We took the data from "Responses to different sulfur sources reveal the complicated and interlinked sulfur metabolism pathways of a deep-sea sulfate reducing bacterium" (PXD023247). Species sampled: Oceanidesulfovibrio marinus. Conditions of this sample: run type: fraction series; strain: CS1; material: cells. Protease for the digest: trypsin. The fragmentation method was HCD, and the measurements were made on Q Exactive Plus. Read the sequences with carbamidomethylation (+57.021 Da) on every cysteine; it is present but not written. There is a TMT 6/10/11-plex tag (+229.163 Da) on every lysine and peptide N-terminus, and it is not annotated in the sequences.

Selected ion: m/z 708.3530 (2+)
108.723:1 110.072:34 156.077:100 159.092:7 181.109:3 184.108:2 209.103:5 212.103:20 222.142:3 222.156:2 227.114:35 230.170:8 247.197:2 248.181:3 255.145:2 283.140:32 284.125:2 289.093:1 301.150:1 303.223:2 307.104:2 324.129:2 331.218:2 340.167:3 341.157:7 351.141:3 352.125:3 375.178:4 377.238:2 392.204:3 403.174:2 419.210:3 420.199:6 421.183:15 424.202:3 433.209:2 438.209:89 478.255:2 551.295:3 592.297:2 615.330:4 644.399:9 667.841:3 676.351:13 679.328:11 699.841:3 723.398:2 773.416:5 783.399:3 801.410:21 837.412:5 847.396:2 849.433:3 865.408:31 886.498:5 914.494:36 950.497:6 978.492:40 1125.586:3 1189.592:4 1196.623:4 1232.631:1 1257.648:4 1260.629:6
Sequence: TM[Oxidation]NSWIPNAH (confident)
Calculated mass: 1414.6866 Da
Precursor error: +3.4 ppm
Intensity explained: 87%
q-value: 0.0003
Peptide ends: one end was not made by the enzyme
Assignments: {"156.077": "y(1)", "227.114": "y(2)", "341.157": "y(3)", "438.209": "y(4)", "551.295": "y(5)", "331.218": "b(1)", "478.255": "b(2)", "592.297": "b(3)", "679.328": "b(4)", "865.408": "b(5)", "978.492": "b(6)", "1189.592": "b(8)", "1260.629": "b(9)", "209.103": "y(2)-H2O", "324.129": "y(3)-NH3", "420.199": "y(4)-H2O", "421.183": "y(4)-NH3", "615.330": "b(4)-CH4SO", "801.410": "b(5)-CH4SO", "847.396": "b(5)-H2O", "914.494": "b(6)-CH4SO", "1125.586": "b(8)-CH4SO", "1196.623": "b(9)-CH4SO", "303.223": "a(1)", "837.412": "a(5)", "950.497": "a(6)", "1232.631": "a(9)", "676.351": "precursor-CH4SO 2+", "699.841": "precursor-NH3 2+", "184.108": "internal PN-CO", "212.103": "internal PN", "283.140": "internal PNA", "110.072": "Imm-H", "159.092": "Imm-W", "230.170": "tag ion"}